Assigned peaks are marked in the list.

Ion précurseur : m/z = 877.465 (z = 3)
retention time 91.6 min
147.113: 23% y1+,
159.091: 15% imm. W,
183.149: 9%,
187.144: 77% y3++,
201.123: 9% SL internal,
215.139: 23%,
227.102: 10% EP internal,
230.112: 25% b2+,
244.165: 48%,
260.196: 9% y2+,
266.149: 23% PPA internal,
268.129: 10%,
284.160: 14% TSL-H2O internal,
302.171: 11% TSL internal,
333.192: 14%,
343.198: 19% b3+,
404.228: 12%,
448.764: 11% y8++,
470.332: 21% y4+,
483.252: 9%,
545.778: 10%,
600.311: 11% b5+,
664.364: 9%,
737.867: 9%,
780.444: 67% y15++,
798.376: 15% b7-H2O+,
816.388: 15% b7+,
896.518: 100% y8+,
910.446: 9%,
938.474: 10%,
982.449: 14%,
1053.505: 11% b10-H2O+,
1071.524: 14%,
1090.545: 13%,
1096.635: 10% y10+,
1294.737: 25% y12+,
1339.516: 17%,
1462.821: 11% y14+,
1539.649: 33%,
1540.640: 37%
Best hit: TQLWASEPGTPPAPTSLPSQNPILK
Confidence in the match: very strong
Other candidates: nothing close
PTMs: none | Chemical formula: C119H188N30O37 | Share of listed intensity explained: 64% | Bonds covered: 13 of 24 | Protein match: Arsenite-resistance protein 2 (Srrt, A0A8I6AM26) | Location: 534-558 | Precursor neutral mass: 2629.373 Da | Order not shown by the fragments: T1-Q2, W4-A5, S6-E7, P8-T10, P12-A13, P14-T15, S16-L17, P18-N21

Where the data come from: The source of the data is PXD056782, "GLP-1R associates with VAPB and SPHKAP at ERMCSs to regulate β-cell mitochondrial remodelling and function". Organism: Rattus norvegicus. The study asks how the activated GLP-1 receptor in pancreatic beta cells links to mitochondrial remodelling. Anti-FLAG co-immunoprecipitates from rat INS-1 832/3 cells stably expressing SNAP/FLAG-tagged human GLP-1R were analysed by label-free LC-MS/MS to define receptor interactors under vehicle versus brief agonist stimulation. Conditions of this sample: material: beta cell line (insulinoma cells); extract: anti-FLAG co-immunoprecipitate, on-bead tryptic digest. Proteins were proteolysed with trypsin. Measured on Q Exactive (HCD).